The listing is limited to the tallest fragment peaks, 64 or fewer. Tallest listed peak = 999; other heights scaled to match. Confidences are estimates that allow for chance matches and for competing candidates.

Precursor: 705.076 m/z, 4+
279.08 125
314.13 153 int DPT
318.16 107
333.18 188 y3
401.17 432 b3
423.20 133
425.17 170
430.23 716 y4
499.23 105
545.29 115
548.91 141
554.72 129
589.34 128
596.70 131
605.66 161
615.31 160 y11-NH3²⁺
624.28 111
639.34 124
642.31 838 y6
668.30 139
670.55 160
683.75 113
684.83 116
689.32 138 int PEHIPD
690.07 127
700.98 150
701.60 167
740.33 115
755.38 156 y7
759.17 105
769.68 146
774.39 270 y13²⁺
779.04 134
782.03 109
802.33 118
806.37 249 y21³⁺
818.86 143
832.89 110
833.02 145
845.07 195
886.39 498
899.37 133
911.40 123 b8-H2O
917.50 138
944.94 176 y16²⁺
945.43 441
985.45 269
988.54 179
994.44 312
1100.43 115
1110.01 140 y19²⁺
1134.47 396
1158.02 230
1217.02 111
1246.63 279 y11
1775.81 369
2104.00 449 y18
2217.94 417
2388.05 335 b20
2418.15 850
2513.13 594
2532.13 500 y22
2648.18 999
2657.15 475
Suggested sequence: [+57.0215]-IDDPTDSKPEDWDKPEHIPDPDAK
Estimated confidence: very low
Also possible: ID[+57.0215]DPTDSKPEDWDKPEHIPDPDAK (very low); IDD[+57.0215]PTDSKPEDWDKPEHIPDPDAK (very low)
Observed mass: 2816.275 Da

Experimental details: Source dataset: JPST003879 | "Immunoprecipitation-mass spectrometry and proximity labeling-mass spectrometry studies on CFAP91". The specimen is from Mus musculus. Sample conditions: method: nanoLC-MS/MS, timsTOF Pro. The digesting enzyme was trypsin.